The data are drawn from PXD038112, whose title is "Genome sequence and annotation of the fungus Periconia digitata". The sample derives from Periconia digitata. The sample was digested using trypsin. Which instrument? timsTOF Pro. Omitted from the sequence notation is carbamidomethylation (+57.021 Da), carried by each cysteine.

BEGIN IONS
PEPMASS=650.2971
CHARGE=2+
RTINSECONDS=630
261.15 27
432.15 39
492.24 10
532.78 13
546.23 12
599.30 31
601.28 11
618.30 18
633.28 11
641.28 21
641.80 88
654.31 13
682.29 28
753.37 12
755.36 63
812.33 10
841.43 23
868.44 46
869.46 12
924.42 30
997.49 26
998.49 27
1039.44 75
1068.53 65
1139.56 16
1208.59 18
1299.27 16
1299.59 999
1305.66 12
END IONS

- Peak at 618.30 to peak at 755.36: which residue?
  Observed difference: 137.06. Matching residue: histidine (H). Residue mass: 137.06.

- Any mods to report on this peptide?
  No, there is none to report.

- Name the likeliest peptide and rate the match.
  CAAEIHEIDNK
Est. probability: 99%

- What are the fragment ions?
  prec = 1299.59 | b9 = 1039.44 | y9 = 1068.53 | y6 = 755.36 | y7 = 868.44 | b4 = 432.15 | b8 = 924.42 | b6 = 682.29 | y2 = 261.15 | y8 13C = 998.49 | y8 = 997.49 | prec-H2O++ = 641.28 | y5 = 618.30 | y10 = 1139.56 | y5-NH3 = 601.28

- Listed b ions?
  b4, b6, b8 and b9.

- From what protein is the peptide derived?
  Mitochondrial division protein 1 (PDIGIT_LOCUS15324, A0A9W4UTL6), residues 205 to 215.

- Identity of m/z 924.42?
  m/z 924.42 is assigned as b8, that is, the first 8 residues (CAAEIHEI), charge 1+.